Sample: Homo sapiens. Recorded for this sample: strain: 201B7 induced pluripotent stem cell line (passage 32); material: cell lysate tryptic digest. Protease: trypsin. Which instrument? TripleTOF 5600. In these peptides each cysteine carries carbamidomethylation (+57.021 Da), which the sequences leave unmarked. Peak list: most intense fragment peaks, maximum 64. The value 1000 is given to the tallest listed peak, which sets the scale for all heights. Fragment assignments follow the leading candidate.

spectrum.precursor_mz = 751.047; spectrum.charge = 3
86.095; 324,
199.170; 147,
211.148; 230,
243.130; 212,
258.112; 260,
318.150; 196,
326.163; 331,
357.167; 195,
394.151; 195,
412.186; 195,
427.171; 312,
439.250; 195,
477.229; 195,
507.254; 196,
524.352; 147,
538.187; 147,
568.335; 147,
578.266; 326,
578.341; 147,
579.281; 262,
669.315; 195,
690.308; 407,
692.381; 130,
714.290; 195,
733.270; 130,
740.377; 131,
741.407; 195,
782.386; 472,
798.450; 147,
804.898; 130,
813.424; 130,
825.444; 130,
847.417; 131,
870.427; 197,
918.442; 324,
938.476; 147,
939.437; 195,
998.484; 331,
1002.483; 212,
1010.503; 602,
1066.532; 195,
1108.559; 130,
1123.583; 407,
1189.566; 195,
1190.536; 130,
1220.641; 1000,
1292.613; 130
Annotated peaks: 1220.64 y10, 1010.50 y8, 782.39 y6, 1123.58 y9, 86.10 immonium L/I, 669.32 y5, 938.48 y17 2+
Likeliest peptide: DLFGEVDAALPLDILTYEEK (90%)
Molecular formula: C103H159N21O35; Calculated monoisotopic mass: 2250.1307 Da; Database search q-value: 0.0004; From protein: Ribonuclease P protein subunit p14 (RPP14, O95059); Residues: 50-69; Organism: Homo sapiens; Residues the ladder does not order: D1-F3, G4-L10, D13-I14, T16-K20